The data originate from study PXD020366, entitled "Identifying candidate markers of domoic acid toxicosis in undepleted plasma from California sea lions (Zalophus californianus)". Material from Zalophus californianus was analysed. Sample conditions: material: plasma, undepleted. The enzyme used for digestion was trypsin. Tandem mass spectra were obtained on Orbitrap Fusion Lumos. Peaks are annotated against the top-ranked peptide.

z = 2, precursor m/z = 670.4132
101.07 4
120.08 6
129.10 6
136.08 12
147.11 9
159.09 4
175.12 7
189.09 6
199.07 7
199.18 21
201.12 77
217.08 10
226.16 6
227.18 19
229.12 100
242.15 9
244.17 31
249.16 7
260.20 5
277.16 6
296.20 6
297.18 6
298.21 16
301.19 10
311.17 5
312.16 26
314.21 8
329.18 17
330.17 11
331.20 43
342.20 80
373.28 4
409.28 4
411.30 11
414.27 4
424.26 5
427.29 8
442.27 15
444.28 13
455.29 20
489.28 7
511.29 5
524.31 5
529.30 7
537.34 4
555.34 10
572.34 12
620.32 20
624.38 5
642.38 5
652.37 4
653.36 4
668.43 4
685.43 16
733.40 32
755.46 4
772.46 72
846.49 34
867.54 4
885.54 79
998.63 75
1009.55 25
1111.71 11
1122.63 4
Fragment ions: {"147.11": "y(1) +K", "244.17": "y(2) +P", "331.20": "y(3) +S", "444.28": "y(4) +I", "572.34": "y(5) +Q", "685.43": "y(6) +L", "772.46": "y(7) +S", "885.54": "y(8) +L", "998.63": "y(9) +L", "1111.71": "y(10) +I", "229.12": "b(2) +DL", "342.20": "b(3) +I", "455.29": "b(4) +L", "129.10": "y(1)-H2O", "226.16": "y(2)-H2O", "867.54": "y(8)-H2O", "201.12": "a(2)", "314.21": "a(3)", "427.29": "a(4)", "199.18": "internal LI-CO", "227.18": "internal LI", "242.15": "internal LQ", "311.17": "internal SLQ-H2O", "329.18": "internal SLQ", "442.27": "internal LSLQ", "101.07": "imm(Q)"}
Hits:
* DLILLSLQISPK, 99%
Mods: none; Formula: C62H110N14O18; Explained intensity: 68%; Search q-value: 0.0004; From protein: Complement C4-B-like (LOC113927201, A0A6J2DQU4); Protein's organism: Zalophus californianus; Order not shown by the fragments: D1-L2